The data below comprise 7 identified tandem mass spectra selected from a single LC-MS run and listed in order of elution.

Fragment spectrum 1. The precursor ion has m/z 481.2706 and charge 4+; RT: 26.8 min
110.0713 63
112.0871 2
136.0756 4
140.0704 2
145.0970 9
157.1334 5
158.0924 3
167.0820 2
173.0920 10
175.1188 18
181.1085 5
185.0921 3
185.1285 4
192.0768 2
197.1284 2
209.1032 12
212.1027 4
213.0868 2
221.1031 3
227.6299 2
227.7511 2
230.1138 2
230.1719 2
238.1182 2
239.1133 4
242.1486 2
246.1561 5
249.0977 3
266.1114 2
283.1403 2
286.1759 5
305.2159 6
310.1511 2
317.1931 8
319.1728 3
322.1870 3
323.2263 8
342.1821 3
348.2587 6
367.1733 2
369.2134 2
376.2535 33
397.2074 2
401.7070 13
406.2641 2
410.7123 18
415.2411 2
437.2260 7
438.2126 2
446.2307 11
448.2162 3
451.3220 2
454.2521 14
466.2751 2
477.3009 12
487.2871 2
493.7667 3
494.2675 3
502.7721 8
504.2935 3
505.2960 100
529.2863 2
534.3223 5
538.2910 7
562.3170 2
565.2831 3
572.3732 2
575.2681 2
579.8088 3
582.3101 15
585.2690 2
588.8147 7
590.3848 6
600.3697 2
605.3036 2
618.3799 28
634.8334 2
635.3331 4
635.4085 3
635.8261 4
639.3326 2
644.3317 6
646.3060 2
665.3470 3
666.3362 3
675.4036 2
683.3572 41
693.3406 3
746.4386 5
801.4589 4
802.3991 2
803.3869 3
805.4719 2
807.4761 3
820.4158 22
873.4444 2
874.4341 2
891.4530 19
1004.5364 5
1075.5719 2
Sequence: [TMTpro]-AELQTALAHTQHAAR, 0.99
What each peak is: 175.1188 y1, 246.1561 y2, 317.1931 y3, 454.2521 y4, 227.6299 y4++, 582.3101 y5, 683.3572 y6, 342.1821 y6++, 820.4158 y7, 410.7123 y7++, 891.4530 y8, 446.2307 y8++, 1004.5364 y9, 502.7721 y9++, 1075.5719 y10, 538.2910 y10++, 588.8147 y11++, 376.2535 b1, 505.2960 b2, 618.3799 b3, 746.4386 b4, 158.0924 y1-NH3, 437.2260 y4-NH3, 565.2831 y5-NH3, 665.3470 y6-H2O, 666.3362 y6-NH3, 802.3991 y7-H2O, 803.3869 y7-NH3, 401.7070 y7-H2O++, 873.4444 y8-H2O, 874.4341 y8-NH3, 493.7667 y9-H2O++, 529.2863 y10-H2O++, 579.8088 y11-H2O++, 644.3317 y12-NH3++, 487.2871 b2-H2O, 600.3697 b3-H2O, 348.2587 a1, 477.3009 a2, 590.3848 a3, 145.0970 internal TA-CO, 157.1334 internal AL-CO, 173.0920 internal TA, 181.1085 internal AH-CO, 185.1285 internal AL, 209.1032 internal AH, 212.1027 internal QT-H2O, 221.1031 internal HT-H2O, 230.1138 internal QT, 239.1133 internal HT, 242.1486 internal LQ, 286.1759 internal TAL, 310.1511 internal AHT, 322.1870 internal LAH, 367.1733 internal HTQ, 438.2126 internal AHTQ, 110.0713 immonium H, 112.0871 immonium R-NH3, 305.2159 whole tag

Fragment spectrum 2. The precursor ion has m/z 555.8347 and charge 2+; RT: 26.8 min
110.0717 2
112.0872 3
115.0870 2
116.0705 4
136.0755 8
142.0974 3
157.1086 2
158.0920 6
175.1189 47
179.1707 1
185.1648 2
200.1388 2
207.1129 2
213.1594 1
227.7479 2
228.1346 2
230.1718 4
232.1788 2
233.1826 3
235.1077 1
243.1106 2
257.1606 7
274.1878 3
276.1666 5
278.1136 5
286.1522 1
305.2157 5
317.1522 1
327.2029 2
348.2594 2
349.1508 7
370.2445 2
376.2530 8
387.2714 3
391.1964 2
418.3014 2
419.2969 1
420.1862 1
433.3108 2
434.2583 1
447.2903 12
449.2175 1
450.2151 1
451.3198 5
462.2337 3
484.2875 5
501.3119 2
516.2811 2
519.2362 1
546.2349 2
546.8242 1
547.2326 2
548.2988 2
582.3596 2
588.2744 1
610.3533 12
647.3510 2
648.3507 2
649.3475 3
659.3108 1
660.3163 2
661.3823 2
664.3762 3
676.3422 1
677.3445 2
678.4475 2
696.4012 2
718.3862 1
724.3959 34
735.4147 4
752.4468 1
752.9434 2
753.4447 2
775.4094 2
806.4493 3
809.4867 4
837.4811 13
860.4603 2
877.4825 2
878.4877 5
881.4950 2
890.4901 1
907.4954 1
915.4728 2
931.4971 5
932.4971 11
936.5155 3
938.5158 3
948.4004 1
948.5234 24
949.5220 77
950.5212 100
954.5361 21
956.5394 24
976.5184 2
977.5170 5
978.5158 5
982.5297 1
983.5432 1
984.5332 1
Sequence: [TMTpro]-AAYNLVR, 0.99
What each peak is: 175.1189 y1, 274.1878 y2, 387.2714 y3, 501.3119 y4, 664.3762 y5, 735.4147 y6, 376.2530 b1, 447.2903 b2, 610.3533 b3, 724.3959 b4, 837.4811 b5, 157.1086 y1-H2O, 158.0920 y1-NH3, 257.1606 y2-NH3, 370.2445 y3-NH3, 484.2875 y4-NH3, 647.3510 y5-NH3, 718.3862 y6-NH3, 348.2594 a1, 419.2969 a2, 582.3596 a3, 696.4012 a4, 809.4867 a5, 546.8242 prec-H2O++, 327.2029 internal NLV, 349.1508 internal AYN, 391.1964 internal YNL, 462.2337 internal AYNL, 112.0872 immonium R-NH3, 136.0755 immonium Y, 305.2157 whole tag

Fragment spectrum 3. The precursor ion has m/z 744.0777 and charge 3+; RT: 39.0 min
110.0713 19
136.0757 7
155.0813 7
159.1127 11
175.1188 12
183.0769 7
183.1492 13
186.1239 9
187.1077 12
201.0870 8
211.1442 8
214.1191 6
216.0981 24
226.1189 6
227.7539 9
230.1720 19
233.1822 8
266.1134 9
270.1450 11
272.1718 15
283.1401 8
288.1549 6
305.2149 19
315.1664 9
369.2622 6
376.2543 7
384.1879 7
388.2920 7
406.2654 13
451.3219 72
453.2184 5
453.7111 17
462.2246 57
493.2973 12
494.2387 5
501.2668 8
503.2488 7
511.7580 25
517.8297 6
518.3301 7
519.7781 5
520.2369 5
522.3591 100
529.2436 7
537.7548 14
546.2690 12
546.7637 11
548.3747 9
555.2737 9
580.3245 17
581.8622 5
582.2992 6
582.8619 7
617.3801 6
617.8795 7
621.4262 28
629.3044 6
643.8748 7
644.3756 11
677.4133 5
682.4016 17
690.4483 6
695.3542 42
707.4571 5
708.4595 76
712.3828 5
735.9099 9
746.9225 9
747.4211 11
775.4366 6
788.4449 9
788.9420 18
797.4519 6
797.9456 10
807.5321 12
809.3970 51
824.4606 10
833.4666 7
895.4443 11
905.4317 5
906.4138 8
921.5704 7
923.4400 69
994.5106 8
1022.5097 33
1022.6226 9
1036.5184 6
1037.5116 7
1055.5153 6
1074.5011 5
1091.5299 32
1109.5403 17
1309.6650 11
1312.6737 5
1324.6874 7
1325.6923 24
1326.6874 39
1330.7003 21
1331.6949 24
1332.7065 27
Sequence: [TMTpro]-TSSDNNVSVTNVSVAK[TMTpro], 0.99
What each peak is: 451.3219 y1, 522.3591 y2, 621.4262 y3, 708.4595 y4, 807.5321 y5, 921.5704 y6, 1022.6226 y7, 406.2654 b1, 493.2973 b2, 580.3245 b3, 695.3542 b4, 809.3970 b5, 923.4400 b6, 1022.5097 b7, 1109.5403 b8, 1309.6650 b10, 690.4483 y4-H2O, 905.4317 b6-H2O, 906.4138 b6-NH3, 1091.5299 b8-H2O, 895.4443 a6, 994.5106 a7, 159.1127 internal VS-CO, 186.1239 internal NV-CO, 187.1077 internal VS, 214.1191 internal NV, 216.0981 internal TN, 270.1450 internal SVT-H2O, 288.1549 internal SVT, 315.1664 internal VTN, 305.2149 whole tag

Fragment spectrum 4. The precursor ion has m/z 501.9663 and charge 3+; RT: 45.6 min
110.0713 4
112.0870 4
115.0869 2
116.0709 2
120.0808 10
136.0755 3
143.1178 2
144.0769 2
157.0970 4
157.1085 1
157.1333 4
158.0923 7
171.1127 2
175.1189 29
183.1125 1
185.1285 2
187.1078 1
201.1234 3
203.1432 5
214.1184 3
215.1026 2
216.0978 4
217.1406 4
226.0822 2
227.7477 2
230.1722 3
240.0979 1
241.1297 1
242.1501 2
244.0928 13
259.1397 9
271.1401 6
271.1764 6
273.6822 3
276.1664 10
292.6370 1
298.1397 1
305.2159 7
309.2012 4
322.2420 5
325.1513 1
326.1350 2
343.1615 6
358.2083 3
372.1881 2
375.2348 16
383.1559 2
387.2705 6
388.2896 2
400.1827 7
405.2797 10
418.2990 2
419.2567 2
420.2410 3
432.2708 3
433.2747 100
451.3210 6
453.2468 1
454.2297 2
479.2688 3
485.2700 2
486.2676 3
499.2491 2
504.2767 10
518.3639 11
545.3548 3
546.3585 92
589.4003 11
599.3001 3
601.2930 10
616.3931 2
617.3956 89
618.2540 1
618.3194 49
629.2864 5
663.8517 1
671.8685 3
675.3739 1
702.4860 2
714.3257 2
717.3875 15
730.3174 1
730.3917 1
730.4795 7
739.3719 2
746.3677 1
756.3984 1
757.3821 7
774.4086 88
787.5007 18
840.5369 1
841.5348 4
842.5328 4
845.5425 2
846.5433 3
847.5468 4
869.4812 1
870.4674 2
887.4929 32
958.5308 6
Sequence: [TMTpro]-QLAIGVNEVTR, 0.99
What each peak is: 175.1189 y1, 276.1664 y2, 375.2348 y3, 504.2767 y4, 618.3194 y5, 717.3875 y6, 774.4086 y7, 887.4929 y8, 958.5308 y9, 433.2747 b1, 546.3585 b2, 617.3956 b3, 730.4795 b4, 787.5007 b5, 157.1085 y1-H2O, 158.0923 y1-NH3, 259.1397 y2-NH3, 358.2083 y3-NH3, 486.2676 y4-H2O, 601.2930 y5-NH3, 756.3984 y7-H2O, 757.3821 y7-NH3, 869.4812 y8-H2O, 870.4674 y8-NH3, 405.2797 a1, 518.3639 a2, 589.4003 a3, 702.4860 a4, 143.1178 internal IG-CO, 157.0970 internal GV, 157.1333 internal LA-CO, 171.1127 internal IG, 183.1125 internal VT-H2O, 185.1285 internal LA, 201.1234 internal VT, 214.1184 internal VN, 216.0978 internal NE-CO, 226.0822 internal NE-H2O, 242.1501 internal AIG, 244.0928 internal NE, 271.1401 internal GVN, 325.1513 internal VNE-H2O, 343.1615 internal VNE, 400.1827 internal GVNE, 112.0870 immonium R-NH3, 305.2159 whole tag

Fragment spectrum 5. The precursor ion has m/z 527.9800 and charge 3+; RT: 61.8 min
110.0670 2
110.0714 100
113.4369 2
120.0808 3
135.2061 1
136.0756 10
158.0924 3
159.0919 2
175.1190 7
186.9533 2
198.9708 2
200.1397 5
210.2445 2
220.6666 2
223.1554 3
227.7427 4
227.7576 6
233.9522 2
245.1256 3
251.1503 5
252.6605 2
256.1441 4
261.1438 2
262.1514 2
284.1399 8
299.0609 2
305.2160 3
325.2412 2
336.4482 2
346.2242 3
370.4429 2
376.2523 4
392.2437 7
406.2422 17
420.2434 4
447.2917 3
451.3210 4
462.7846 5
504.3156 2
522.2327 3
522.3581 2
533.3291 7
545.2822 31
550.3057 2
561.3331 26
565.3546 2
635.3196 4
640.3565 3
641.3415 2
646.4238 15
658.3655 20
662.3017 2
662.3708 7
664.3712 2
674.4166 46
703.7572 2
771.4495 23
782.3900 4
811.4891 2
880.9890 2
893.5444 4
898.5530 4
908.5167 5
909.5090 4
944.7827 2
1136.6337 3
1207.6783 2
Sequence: [TMTpro]-AAGGLHLLPWSR, 0.99
What each peak is: 175.1190 y1, 262.1514 y2, 545.2822 y4, 658.3655 y5, 771.4495 y6, 908.5167 y7, 376.2523 b1, 447.2917 b2, 504.3156 b3, 561.3331 b4, 674.4166 b5, 811.4891 b6, 406.2422 b6++, 462.7846 b7++, 158.0924 y1-NH3, 245.1256 y2-NH3, 640.3565 y5-H2O, 641.3415 y5-NH3, 646.4238 a5, 223.1554 internal LH-CO, 251.1503 internal LH, 256.1441 internal PW-CO, 284.1399 internal PW, 110.0714 immonium H, 159.0919 immonium W, 305.2160 whole tag
Probably mixed in: [TMTpro]-DIEHFLEMSR, 3+, precursor 527.61. Ions: 522.2327 y4, 533.3291 b2, 635.3196 y5, 662.3708 b3, 782.3900 y6

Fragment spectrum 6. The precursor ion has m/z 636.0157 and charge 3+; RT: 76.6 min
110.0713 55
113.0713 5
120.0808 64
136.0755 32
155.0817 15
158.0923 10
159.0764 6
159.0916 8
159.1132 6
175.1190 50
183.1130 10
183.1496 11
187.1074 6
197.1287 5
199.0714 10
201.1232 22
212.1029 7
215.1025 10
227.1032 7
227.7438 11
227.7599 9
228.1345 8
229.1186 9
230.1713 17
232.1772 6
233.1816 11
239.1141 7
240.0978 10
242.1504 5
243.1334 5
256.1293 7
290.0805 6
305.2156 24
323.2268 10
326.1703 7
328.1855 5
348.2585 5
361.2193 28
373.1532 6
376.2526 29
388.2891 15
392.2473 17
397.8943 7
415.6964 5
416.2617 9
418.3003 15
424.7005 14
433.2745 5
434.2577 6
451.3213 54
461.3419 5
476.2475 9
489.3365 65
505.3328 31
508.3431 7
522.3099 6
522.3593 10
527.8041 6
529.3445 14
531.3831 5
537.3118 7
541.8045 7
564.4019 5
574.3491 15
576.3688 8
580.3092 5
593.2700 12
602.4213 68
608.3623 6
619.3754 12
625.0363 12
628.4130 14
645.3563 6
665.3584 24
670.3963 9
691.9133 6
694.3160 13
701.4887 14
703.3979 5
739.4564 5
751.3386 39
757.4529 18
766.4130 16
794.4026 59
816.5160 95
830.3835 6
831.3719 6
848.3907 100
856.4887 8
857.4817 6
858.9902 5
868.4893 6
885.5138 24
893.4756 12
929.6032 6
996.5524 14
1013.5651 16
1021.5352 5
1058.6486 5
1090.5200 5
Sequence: [TMTpro]-SLC[Carbamidomethyl]EVQQEVLQLR, 0.99
What each peak is: 175.1190 y1, 416.2617 y3, 529.3445 y4, 628.4130 y5, 757.4529 y6, 885.5138 y7, 1013.5651 y8, 392.2473 b1, 505.3328 b2, 665.3584 b3, 794.4026 b4, 893.4756 b5, 1021.5352 b6, 158.0923 y1-NH3, 739.4564 y6-H2O, 868.4893 y7-NH3, 434.2577 y7-H2O++, 996.5524 y8-NH3, 766.4130 a4, 305.2156 whole tag

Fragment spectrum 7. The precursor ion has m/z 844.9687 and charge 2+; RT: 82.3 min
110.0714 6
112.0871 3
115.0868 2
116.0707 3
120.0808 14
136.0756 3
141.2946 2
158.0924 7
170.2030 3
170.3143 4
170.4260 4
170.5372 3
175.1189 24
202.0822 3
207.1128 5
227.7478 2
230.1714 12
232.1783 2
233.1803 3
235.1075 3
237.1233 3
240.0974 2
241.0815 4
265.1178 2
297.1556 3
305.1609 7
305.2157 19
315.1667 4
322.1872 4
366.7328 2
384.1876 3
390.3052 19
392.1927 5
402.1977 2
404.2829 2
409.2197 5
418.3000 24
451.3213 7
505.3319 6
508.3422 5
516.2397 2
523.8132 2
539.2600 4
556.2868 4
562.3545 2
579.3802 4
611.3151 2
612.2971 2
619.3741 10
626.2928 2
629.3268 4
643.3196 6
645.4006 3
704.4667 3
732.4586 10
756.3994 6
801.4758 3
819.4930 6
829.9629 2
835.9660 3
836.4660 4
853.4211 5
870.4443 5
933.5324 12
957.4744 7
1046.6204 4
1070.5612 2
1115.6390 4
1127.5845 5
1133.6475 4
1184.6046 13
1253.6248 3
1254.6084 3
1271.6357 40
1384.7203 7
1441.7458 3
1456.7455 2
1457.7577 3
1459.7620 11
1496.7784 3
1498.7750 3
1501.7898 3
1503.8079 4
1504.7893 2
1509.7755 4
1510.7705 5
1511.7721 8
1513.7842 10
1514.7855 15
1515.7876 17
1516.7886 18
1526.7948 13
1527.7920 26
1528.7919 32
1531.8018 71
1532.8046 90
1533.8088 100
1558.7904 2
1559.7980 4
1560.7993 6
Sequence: [TMTpro]-ISGGLSNLSFSFR, 0.99
What each peak is: 175.1189 y1, 322.1872 y2, 409.2197 y3, 556.2868 y4, 643.3196 y5, 756.3994 y6, 870.4443 y7, 957.4744 y8, 1070.5612 y9, 1127.5845 y10, 1184.6046 y11, 1271.6357 y12, 418.3000 b1, 505.3319 b2, 562.3545 b3, 619.3741 b4, 732.4586 b5, 819.4930 b6, 933.5324 b7, 1046.6204 b8, 1133.6475 b9, 158.0924 y1-NH3, 305.1609 y2-NH3, 392.1927 y3-NH3, 539.2600 y4-NH3, 626.2928 y5-NH3, 853.4211 y7-NH3, 1253.6248 y12-H2O, 1254.6084 y12-NH3, 801.4758 b6-H2O, 1115.6390 b9-H2O, 390.3052 a1, 704.4667 a5, 835.9660 prec-H2O++, 202.0822 internal SGG, 297.1556 internal LSN-H2O, 315.1667 internal LSN, 402.1977 internal SNLS, 112.0871 immonium R-NH3, 120.0808 immonium F, 305.2157 whole tag, 836.4660 prec-H2O++ isotope

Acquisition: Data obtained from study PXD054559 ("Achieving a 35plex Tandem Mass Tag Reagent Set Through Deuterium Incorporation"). The sample was prepared from Homo sapiens. The enzyme used for digestion was trypsin. Fragmentation method: HCD.